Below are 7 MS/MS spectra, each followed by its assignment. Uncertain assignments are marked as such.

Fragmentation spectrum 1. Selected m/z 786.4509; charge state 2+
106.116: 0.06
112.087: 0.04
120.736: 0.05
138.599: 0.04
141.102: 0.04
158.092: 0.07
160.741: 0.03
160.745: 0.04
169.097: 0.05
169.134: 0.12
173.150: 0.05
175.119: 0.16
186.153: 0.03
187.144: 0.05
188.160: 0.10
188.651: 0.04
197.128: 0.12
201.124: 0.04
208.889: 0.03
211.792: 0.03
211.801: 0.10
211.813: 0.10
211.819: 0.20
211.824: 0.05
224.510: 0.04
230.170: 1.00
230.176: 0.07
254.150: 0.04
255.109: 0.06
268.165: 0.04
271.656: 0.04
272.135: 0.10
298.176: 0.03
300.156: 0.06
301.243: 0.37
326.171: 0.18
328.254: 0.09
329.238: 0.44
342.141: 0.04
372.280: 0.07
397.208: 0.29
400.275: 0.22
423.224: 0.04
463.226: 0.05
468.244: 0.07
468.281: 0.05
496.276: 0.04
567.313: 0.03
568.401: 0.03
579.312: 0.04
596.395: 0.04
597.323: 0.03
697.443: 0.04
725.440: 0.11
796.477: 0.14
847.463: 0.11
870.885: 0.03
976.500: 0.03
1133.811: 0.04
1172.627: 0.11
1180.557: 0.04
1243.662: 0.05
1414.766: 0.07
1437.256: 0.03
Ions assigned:
- 175.119: y1 +R
- 463.226: y4 +SSN
- 847.463: y8
- 976.500: y9 +E
- 1172.627: y11 +PV
- 1243.662: y12 +A
- 329.238: b1 +(tmt)-V
- 400.275: b2 +A
- 596.395: b4 +PV
- 725.440: b5 +E
- 796.477: b6 +A
- 158.092: y1-NH3
- 272.135: y2-NH3
- 301.243: a1
- 372.280: a2
- 568.401: a4
- 697.443: a5
- 268.165: int APV
- 300.156: int VEA
- 326.171: int PVE
- 397.208: int APVE
- 496.276: int PVEAV
- 597.323: int PVEAVT
- 112.087: imm. R-NH3
- 230.170: whole tag
Top hit: (tmt)-VAPVEAVTISSNR [confident]
PTMs: a TMT 6/10/11-plex tag on the N-terminus | Calculated mass: 1570.8882 Da | Precursor mass error: -0.6 ppm | Protein match: DNA-binding protein modulo (mod, P13469) | Residues: 281-293

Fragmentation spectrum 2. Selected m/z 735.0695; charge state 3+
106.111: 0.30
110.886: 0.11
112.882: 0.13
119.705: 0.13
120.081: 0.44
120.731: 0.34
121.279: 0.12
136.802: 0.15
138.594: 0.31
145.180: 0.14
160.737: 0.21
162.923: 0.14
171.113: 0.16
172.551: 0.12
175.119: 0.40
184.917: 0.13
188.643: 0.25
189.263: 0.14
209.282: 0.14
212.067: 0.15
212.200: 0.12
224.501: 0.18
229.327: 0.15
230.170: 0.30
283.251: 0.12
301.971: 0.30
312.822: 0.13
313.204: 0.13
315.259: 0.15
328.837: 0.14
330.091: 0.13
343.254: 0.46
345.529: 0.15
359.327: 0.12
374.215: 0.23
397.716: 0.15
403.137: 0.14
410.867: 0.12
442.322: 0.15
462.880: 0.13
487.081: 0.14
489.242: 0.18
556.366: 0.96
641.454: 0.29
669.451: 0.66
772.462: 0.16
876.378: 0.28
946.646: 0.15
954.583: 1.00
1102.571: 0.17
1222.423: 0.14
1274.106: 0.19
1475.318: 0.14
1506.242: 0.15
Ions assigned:
- 175.119: y1 +R
- 374.215: y3 +QA
- 489.242: y4 +D
- 876.378: y8
- 343.254: b1 +(tmt)-I
- 442.322: b2 +V
- 556.366: b3 +N
- 669.451: b4 +I
- 954.583: b7 +LGD
- 315.259: a1
- 641.454: a4
- 171.113: int LG
- 120.081: imm. F
- 230.170: whole tag
Top hit: (tmt)-IVNILGDLLFGSQDDQAR [confident]
PTMs: a TMT 6/10/11-plex tag on the N-terminus | Calculated mass: 2202.1847 Da | Precursor mass error: +0.9 ppm

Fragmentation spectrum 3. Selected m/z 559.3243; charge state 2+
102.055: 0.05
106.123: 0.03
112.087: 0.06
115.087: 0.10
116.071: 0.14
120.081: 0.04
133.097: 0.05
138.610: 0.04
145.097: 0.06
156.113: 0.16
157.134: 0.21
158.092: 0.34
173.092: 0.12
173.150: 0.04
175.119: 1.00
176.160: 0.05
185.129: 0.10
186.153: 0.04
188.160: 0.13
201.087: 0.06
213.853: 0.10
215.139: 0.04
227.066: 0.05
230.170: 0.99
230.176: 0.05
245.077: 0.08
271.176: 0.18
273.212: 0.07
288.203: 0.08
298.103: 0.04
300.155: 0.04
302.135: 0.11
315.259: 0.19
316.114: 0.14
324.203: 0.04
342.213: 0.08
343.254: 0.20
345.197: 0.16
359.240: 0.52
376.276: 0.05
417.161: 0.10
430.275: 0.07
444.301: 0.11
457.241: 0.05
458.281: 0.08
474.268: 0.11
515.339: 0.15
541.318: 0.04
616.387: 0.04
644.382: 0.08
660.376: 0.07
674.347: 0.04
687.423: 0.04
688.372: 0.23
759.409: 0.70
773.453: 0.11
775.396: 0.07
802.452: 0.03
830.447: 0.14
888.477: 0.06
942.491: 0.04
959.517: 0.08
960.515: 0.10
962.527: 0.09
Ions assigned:
- 175.119: y1 +R
- 288.203: y2 +L
- 359.240: y3 +A
- 474.268: y4 +D
- 674.347: y6 +AE
- 775.396: y7 +T
- 343.254: b1 +(tmt)-I
- 444.301: b2 +T
- 515.339: b3 +A
- 644.382: b4 +E
- 759.409: b5 +D
- 830.447: b6 +A
- 158.092: y1-NH3
- 271.176: y2-NH3
- 342.213: y3-NH3
- 457.241: y4-NH3
- 315.259: a1
- 616.387: a4
- 802.452: a6
- 145.097: int TA-CO
- 157.134: int AL-CO
- 173.092: int TA
- 185.129: int AL
- 201.087: int AE
- 227.066: int ED-H2O
- 245.077: int ED
- 298.103: int AED-H2O
- 300.155: int DAL
- 302.135: int TAE
- 316.114: int AED
- 417.161: int TAED
- 102.055: imm. E
- 112.087: imm. R-NH3
- 230.170: whole tag
Top hit: (tmt)-ITAEDALR [confident]
PTMs: a TMT 6/10/11-plex tag on the N-terminus | Calculated mass: 1116.6342 Da | Precursor mass error: -0.1 ppm | Protein match: Cyclin-dependent kinase 12 (Cdk12, Q9VP22) | Residues: 1087-1094

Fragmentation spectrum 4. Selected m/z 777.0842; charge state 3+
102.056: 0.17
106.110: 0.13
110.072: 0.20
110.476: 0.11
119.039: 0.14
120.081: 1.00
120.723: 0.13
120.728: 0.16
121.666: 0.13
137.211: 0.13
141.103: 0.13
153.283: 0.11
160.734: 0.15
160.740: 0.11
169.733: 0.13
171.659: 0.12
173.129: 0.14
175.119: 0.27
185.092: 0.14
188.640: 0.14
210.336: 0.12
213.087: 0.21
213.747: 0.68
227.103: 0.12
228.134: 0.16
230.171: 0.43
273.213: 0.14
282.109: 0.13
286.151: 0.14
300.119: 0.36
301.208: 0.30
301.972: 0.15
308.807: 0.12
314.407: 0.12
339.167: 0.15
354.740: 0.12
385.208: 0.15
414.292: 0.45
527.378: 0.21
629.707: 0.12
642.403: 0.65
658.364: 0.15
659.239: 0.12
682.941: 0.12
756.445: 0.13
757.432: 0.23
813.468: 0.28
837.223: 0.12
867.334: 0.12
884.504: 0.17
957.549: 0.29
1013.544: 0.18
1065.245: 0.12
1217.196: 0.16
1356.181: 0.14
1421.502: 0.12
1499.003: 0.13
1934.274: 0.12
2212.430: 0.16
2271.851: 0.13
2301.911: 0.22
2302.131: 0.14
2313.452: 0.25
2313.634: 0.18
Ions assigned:
- 175.119: y1 +R
- 658.364: y5
- 757.432: y6 +V
- 957.549: y8 +SL
- 301.208: b1 +(tmt)-A
- 414.292: b2 +L
- 527.378: b3 +L
- 642.403: b4 +D
- 756.445: b5 +N
- 813.468: b6 +G
- 884.504: b7 +A
- 1013.544: b8 +E
- 286.151: y2-NH3
- 273.213: a1
- 282.109: int PDS-H2O
- 300.119: int PDS
- 102.056: imm. E
- 120.081: imm. F
- 230.171: whole tag
Top hit: (tmt)-ALLDNGAEFPDSLVQNLQR [confident]
PTMs: a TMT 6/10/11-plex tag on the N-terminus | Calculated mass: 2328.2277 Da | Precursor mass error: +1.3 ppm | Protein match: ATP-dependent RNA helicase DHX8 (pea, A1Z9L3) | Residues: 51-69

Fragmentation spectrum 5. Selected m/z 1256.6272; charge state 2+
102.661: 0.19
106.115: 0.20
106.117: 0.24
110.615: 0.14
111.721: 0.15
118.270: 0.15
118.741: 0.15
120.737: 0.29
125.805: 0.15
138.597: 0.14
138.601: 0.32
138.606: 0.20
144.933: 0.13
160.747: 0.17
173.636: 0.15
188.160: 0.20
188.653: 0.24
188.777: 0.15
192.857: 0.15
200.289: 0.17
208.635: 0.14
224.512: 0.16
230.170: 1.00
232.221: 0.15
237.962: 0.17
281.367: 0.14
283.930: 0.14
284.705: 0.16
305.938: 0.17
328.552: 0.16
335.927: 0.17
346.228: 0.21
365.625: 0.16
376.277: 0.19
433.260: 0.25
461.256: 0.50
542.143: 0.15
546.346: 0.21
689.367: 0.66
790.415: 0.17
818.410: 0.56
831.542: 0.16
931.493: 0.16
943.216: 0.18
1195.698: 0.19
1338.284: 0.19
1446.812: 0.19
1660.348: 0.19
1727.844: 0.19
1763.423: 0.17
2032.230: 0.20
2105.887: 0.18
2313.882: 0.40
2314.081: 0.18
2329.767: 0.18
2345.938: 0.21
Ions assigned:
- 376.277: y1 +K(tmt)
- 461.256: b3 +(tmt)-GSS
- 689.367: b5 +LD
- 818.410: b6 +E
- 931.493: b7 +I
- 346.228: a2
- 433.260: a3
- 790.415: a6
- 230.170: whole tag
Top hit: (tmt)-GSSLDEIEQSENNFVEEK(tmt) [probable]
PTMs: a TMT 6/10/11-plex tag on the N-terminus and a TMT 6/10/11-plex tag on K18 | Calculated mass: 2511.2382 Da | Precursor mass error: +0.6 ppm

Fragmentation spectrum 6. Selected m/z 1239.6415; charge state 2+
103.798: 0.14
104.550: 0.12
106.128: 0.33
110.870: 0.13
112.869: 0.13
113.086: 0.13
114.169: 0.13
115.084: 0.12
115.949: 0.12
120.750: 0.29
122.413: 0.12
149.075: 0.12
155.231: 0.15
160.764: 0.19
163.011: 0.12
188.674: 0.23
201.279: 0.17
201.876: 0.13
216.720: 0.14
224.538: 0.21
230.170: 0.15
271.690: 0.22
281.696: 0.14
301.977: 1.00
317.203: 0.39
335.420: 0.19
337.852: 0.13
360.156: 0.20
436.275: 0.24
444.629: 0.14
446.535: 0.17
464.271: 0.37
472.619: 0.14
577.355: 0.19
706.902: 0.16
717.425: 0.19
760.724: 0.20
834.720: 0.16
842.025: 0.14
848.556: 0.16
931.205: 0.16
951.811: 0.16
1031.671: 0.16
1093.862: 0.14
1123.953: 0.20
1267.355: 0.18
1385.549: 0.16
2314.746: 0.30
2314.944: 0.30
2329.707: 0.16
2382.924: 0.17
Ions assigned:
- 717.425: y7
- 317.203: b1 +(tmt)-S
- 464.271: b2 +F
- 577.355: b3 +L
- 436.275: a2
- 230.170: whole tag
Top hit: (tmt)-SFLPFDAADIPENDVSLVSGR [possible]

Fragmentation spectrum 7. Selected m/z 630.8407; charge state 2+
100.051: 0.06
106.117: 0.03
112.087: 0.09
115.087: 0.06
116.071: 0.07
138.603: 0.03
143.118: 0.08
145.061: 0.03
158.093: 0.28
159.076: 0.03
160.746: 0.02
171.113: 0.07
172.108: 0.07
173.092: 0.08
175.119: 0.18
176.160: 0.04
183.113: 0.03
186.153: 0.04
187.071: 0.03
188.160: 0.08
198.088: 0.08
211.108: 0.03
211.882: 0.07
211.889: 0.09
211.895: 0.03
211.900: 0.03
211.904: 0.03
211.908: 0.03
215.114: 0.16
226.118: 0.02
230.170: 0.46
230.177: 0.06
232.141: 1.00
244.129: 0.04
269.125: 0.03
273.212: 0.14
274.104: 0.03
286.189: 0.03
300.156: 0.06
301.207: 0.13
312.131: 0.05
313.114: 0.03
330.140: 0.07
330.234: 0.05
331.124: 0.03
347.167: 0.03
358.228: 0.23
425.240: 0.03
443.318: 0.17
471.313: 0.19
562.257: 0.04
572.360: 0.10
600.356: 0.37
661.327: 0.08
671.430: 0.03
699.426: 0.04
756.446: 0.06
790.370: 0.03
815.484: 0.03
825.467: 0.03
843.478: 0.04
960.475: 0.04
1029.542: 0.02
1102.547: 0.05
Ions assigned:
- 175.119: y1 +R
- 232.141: y2 +G
- 347.167: y3 +D
- 562.257: y6 +GSA
- 661.327: y7 +V
- 790.370: y8 +E
- 960.475: y10 +GI
- 301.207: b1 +(tmt)-A
- 358.228: b2 +G
- 471.313: b3 +I
- 600.356: b4 +E
- 699.426: b5 +V
- 756.446: b6 +G
- 843.478: b7 +S
- 1029.542: b9 +AD
- 158.093: y1-NH3
- 215.114: y2-NH3
- 330.140: y3-NH3
- 825.467: b7-H2O
- 273.212: a1
- 330.234: a2
- 443.318: a3
- 572.360: a4
- 671.430: a5
- 815.484: a7
- 143.118: int GI-CO
- 145.061: int GS
- 159.076: int SA
- 171.113: int GI
- 187.071: int AD
- 226.118: int VGS-H2O
- 244.129: int VGS
- 274.104: int SAD
- 300.156: int GIE
- 331.124: int GSAD
- 112.087: imm. R-NH3
- 230.170: whole tag
Top hit: (tmt)-AGIEVGSADGR [confident]
PTMs: a TMT 6/10/11-plex tag on the N-terminus | Calculated mass: 1259.6673 Da | Precursor mass error: -0.3 ppm

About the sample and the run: The sample was sourced from Drosophila melanogaster. Protease used: trypsin. The data were collected using HCD fragmentation.